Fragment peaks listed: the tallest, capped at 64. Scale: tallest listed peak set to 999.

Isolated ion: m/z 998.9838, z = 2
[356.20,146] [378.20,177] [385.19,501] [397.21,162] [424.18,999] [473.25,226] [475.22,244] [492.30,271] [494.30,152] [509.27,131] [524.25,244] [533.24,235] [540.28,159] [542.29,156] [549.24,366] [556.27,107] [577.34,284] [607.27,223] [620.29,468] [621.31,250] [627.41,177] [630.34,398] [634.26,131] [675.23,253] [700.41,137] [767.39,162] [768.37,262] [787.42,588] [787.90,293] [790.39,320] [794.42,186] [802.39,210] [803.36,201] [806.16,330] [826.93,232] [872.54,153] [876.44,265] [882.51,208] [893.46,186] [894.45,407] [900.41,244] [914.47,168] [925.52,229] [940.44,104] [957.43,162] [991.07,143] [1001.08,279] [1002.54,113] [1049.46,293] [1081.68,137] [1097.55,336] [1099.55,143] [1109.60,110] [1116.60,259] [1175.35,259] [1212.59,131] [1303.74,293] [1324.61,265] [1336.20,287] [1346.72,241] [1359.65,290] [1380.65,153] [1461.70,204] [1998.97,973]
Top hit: PYYLTFDGFTYHFLGR, probability 90%
PTMs: none; Mass error: +0.6 ppm; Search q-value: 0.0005; Specificity: one end was not made by the enzyme
Peaks accounted for:
| m/z | ion |
|---|---|
| 492.30 | y4 |
| 893.46 | y7 |
| 1097.55 | y9 |
| 1212.59 | y10 |
| 1359.65 | y11 |
| 424.18 | b3 |
| 900.41 | b7 |
| 957.43 | b8 |
| 876.44 | y7-NH3 |
| 540.28 | y9-H2O++ |
| 767.39 | b6-H2O |

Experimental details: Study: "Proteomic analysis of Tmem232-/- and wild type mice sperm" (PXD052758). Species sampled: Mus musculus. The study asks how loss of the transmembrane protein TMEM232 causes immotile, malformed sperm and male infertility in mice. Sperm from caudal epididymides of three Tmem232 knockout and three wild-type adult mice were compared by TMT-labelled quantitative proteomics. Experimental condition: material: sperm from caudal epididymis; time: 8 weeks old; multiplexed genotypes: Tmem232 knockout and wild type. Protein digestion was performed with trypsin. The instrument used was timsTOF Pro. Fragments with a clear isotope pattern were recalculated as singly charged ions.